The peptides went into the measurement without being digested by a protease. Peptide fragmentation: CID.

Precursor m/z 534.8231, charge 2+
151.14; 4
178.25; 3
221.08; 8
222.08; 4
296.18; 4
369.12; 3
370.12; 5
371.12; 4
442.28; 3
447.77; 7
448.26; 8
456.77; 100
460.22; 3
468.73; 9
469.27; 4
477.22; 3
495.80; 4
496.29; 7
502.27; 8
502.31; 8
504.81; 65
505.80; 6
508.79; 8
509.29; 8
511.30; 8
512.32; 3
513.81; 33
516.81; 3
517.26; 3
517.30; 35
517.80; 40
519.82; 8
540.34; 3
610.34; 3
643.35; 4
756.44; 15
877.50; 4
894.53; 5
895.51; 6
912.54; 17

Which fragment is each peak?
| m/z | ion |
|---|---|
| 442.28 | y4 |
| 643.35 | y6 |
| 756.44 | y7 |
| 912.54 | y8 |
| 456.77 | y8²⁺ |
| 540.34 | b4 |
| 894.53 | b8 |
| 447.77 | b8²⁺ |
| 511.30 | y5-H2O |
| 895.51 | y8-NH3 |
| 448.26 | y8-NH3²⁺ |
| 296.18 | b2-NH3 |
| 610.34 | b5-NH3 |
| 877.50 | b8-NH3 |

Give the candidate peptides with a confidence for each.
  RRLNSPIGR: 99%